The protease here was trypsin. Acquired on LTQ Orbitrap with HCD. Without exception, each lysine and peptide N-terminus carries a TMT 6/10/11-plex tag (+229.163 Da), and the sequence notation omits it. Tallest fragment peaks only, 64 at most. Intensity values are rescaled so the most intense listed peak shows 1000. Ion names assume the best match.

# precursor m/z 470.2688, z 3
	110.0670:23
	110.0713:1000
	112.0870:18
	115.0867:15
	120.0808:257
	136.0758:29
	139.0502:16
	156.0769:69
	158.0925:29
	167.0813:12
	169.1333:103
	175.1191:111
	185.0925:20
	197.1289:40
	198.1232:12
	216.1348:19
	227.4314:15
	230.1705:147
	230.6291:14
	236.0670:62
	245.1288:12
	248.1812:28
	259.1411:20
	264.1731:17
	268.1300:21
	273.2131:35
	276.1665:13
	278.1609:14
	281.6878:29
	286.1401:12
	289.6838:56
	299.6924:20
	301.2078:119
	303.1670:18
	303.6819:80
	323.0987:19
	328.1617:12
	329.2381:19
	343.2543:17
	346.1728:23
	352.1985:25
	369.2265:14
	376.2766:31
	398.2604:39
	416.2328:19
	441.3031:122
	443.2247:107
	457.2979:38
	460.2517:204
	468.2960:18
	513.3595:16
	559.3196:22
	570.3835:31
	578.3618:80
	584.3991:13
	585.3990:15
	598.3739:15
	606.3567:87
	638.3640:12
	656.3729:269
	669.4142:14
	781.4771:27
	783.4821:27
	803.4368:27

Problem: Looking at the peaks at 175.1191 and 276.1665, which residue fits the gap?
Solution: Observed 101.0474, residue mass 101.0477, matched to threonine (T).

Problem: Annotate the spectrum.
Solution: 175.12 y1 +R, 276.17 y2 +T, 460.25 y4 +PS, 230.63 y4 2+, 559.32 y5 +V, 656.37 y6 +P, 803.44 y7 +F, 301.21 b1 +A, 398.26 b2 +P, 606.36 b4 +AH, 303.68 b4 2+, 158.09 y1-NH3, 259.14 y2-NH3, 346.17 y3-NH3, 443.22 y4-NH3, 638.36 y6-H2O, 273.21 a1, 441.30 a3, 578.36 a4, 167.08 internal PS-H2O, 169.13 internal PV-CO, 185.09 internal PS, 197.13 internal PV, 245.13 internal FP, 268.13 internal PST-H2O, 286.14 internal PST, 110.07 imm. H, 112.09 imm. R-NH3, 120.08 imm. F, 230.17 whole tag

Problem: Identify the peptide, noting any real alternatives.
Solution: APAHFPVPSTR (0.99)